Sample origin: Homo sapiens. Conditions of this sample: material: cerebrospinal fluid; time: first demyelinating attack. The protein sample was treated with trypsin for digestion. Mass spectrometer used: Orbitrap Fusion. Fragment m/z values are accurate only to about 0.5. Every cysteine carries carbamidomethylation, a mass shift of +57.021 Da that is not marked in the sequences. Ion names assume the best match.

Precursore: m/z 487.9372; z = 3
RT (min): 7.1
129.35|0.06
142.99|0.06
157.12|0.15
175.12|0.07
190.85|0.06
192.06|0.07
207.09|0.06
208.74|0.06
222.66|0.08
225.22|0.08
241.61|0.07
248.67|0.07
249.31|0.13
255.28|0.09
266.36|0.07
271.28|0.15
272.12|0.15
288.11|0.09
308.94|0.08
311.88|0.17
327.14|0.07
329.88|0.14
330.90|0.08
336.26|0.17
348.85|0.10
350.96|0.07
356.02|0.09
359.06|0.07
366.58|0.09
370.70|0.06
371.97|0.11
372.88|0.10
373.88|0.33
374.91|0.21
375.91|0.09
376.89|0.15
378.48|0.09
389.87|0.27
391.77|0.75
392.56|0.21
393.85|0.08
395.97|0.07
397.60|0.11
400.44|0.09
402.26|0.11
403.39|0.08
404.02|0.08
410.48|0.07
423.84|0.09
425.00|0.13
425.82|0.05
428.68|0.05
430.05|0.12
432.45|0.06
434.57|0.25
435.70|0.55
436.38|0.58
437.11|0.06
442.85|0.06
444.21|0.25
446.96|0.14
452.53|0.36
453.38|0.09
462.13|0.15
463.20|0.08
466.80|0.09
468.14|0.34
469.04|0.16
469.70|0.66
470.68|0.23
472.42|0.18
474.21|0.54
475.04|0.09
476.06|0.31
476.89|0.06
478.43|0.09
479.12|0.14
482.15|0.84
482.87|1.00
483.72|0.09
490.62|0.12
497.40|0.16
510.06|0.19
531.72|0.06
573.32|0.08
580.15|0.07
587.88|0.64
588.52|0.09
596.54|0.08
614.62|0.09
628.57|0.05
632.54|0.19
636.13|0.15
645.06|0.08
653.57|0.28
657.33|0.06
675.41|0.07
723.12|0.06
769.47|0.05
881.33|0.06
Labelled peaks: 175.12: y(1), 400.44: y(3), 497.40: y(4), 653.57: y(5), 356.02: y(6)^2, 510.06: y(10)^2, 587.88: y(11)^2, 288.11: b(2), 444.21: b(3), 376.89: b(7)^2, 255.28: y(2)-NH3, 271.28: b(4)^2 or b(2)-NH3, 482.15: precursor-H2O^3
Assignment: MRRPPGGGRPQPR
Match probability: 99%
Competing matches: none
Precursor error: +0.2 ppm
Intensity explained: 19%
Organism: Homo sapiens
Neutral mass: 1460.790 Da